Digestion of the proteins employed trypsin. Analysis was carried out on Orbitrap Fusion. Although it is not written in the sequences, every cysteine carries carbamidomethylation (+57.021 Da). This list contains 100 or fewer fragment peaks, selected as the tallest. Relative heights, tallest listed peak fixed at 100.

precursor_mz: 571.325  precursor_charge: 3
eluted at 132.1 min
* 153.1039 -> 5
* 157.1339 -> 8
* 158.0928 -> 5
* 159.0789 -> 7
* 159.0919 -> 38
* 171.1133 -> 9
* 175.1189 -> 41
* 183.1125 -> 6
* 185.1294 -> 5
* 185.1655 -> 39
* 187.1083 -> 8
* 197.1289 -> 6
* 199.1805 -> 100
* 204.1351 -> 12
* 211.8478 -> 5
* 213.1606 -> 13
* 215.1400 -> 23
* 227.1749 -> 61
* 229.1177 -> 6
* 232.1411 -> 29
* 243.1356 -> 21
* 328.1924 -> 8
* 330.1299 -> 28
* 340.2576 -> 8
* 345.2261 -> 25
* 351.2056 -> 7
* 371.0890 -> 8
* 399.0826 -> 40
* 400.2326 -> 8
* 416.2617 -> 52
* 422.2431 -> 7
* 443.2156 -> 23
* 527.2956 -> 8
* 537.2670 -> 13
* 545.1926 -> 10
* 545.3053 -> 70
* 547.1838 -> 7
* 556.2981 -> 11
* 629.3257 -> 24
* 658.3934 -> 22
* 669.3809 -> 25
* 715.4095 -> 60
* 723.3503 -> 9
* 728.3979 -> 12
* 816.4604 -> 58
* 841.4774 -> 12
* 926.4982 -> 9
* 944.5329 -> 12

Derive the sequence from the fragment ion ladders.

For precursor m/z 571.325 and charge 3+: neutral mass 1710.953 Da.

y ions, from the C-terminus, starting at water plus a proton (19.018):
y1 175.1189: +156.1011 = R
y2 232.1411: +57.0222 = G
y3 345.2261: +113.0850 = L/I
y4 416.2617: +71.0356 = A
y5 545.3053: +129.0436 = E
y6 658.3934: +113.0881 = L/I
y7 715.4095: +57.0161 = G
y8 816.4604: +101.0509 = T
How far from the last y ion to MH+? 895.50 = unidentified residues

b series, read from the N-terminus, starting from a proton (1.007):
b2 227.1749: +226.1676 = a mass that would fit L/I + L/I
b3 340.2576: +113.0827 = L/I
b? 669.3809: +329.1233 = unidentified residues

b 669.3809 plus y 816.4604 differs from the neutral mass plus two protons by 227.13 = tentatively A + R, or L/I + N, or Q + V, order unknown

The steps fix [226.1676]L[329.1233][227.13]TGLEALGR, where a mass stands for residues that they leave open. Leu and Ile weigh the same, so both are written L.

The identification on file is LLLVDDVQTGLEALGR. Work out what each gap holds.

226.1676 = LL (calculated 226.168)
329.1233 = VDD (calculated 329.122)
227.13 = VQ (calculated 227.127)
Whole peptide: calculated 1710.952 Da, measured 1710.953.

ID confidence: 0.99
Peak labels: {"AL-CO internal": 157.1339, "y(1)-NH3": 158.0928, "GL internal": 171.1133, "y(1)": 175.1189, "AL internal": 185.1294, "LV-CO internal": 185.1655, "a(2)": 199.1805, "LV internal": 213.1606, "LE-CO internal": 215.1400, "b(2)": 227.1749, "y(2)": 232.1411, "LE internal": 243.1356, "y(3)-NH3": 328.1924, "VDD internal": 330.1299, "b(3)": 340.2576, "y(3)": 345.2261, "y(4)": 416.2617, "LVDD internal": 443.2156, "y(5)-H2O": 527.2956, "y(5)": 545.3053, "y(6)": 658.3934, "b(6)": 669.3809, "y(7)": 715.4095, "y(8)": 816.4604, "y(9)-H2O": 926.4982}